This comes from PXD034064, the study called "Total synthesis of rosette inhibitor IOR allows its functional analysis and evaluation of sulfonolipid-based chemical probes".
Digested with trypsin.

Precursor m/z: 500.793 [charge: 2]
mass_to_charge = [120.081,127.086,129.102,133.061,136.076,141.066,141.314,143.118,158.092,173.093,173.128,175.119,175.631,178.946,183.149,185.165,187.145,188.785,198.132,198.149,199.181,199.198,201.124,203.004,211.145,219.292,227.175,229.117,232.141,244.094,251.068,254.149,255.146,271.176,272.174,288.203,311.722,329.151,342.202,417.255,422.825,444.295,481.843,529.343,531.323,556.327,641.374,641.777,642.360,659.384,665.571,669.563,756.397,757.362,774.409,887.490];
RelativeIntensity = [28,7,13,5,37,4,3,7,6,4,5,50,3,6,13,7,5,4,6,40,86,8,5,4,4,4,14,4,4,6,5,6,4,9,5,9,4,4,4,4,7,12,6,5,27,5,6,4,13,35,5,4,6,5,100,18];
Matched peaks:
- y(1)-NH3, 158.092
- y(1), 175.119
- a(2), 199.181
- internal ID-CO, 201.124
- b(2), 227.175
- internal ID, 229.117
- internal DQ, 244.094
- y(2)-NH3, 271.176
- y(2), 288.203
- b(3), 342.202
- y(4), 444.295
- y(5), 531.323
- y(6)-H2O, 641.374
- y(6)-NH3, 642.360
- y(6), 659.384
- y(7)-H2O, 756.397
- y(7), 774.409
- y(8), 887.490
Likeliest peptide: LIDQSGVLR
Certainty: 0.99
Elemental formula: C43H77N13O14; Backbone bonds with an ion: 7 of 8; Protein: Agenet-like domain-containing protein (PTSG_05851, F2UCZ2); Observed mass: 999.571 Da; Order not fixed by the main ion series: G6-V7